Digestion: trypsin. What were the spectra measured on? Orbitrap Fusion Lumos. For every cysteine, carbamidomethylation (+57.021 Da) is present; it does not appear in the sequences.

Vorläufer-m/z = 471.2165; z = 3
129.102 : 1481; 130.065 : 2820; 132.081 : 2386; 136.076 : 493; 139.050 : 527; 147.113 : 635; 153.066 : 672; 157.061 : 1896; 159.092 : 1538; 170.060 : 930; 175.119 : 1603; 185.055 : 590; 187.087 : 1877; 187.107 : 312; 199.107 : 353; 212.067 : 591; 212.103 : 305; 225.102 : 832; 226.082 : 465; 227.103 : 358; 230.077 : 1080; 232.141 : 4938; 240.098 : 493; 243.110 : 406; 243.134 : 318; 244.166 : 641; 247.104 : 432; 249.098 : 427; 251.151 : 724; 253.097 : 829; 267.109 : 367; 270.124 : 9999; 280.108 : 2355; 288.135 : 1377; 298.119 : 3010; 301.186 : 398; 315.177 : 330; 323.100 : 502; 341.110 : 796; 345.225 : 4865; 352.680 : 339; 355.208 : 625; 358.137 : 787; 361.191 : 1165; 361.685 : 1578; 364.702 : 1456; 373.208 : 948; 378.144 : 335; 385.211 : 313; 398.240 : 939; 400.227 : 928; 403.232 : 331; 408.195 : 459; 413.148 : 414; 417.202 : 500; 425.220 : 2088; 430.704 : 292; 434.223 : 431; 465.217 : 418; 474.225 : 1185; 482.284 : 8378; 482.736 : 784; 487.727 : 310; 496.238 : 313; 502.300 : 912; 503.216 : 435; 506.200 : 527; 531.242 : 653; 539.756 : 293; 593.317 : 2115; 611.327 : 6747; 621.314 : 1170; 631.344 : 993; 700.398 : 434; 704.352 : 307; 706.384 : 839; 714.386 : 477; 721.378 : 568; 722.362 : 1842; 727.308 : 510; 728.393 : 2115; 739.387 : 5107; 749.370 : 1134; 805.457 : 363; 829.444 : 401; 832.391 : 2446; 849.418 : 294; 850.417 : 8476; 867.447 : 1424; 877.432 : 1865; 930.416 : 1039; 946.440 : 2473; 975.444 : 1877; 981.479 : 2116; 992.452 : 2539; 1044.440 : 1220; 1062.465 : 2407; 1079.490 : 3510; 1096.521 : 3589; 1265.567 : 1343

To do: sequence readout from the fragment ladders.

The neutral mass of the precursor (m/z 471.2165, 3+) is 1410.628 Da.

From the C-terminus, the y series, with water plus one proton (19.018) as its origin:
y1 175.119: +156.101 = R
y2 232.141: +57.022 = G
y3 345.225: +113.084 = L/I
y4 482.284: +137.059 = H
y5 611.327: +129.043 = E
y6 739.387: +128.060 = Q
y7 867.447: +128.060 = Q
y8 981.479: +114.032 = N
y9 1096.521: +115.042 = D
From the last y ion up to MH+: 315.11 = possibly E + W

That gives (315.11 Da)DNQQEHLGR; these steps do not settle the rest. I and L are not distinguished.

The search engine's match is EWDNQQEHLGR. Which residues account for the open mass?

EW accounts for the 315.11 gap (calc. 315.122).
The peptide's calculated mass is 1410.628 Da.

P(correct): 99%
Peaks accounted for: [(175.12, "y1"), (232.14, "y2"), (345.23, "y3"), (482.28, "y4"), (611.33, "y5"), (739.39, "y6"), (867.45, "y7"), (434.22, "y7++"), (981.48, "y8"), (1096.52, "y9"), (593.32, "y5-H2O"), (721.38, "y6-H2O"), (722.36, "y6-NH3"), (361.19, "y6-H2O++"), (361.69, "y6-NH3++"), (850.42, "y7-NH3"), (425.22, "y7-H2O++"), (482.74, "y8-NH3++"), (1079.49, "y9-NH3"), (539.76, "y9-H2O++"), (1265.57, "y10-NH3"), (298.12, "b2-H2O"), (413.15, "b3-H2O"), (288.14, "a2"), (465.22, "prec-H2O+++"), (230.08, "internal-DN"), (243.11, "internal-NQ"), (249.10, "internal-EH-H2O"), (251.15, "internal-HL"), (267.11, "internal-EH"), (358.14, "internal-DNQ"), (159.09, "immonium W")]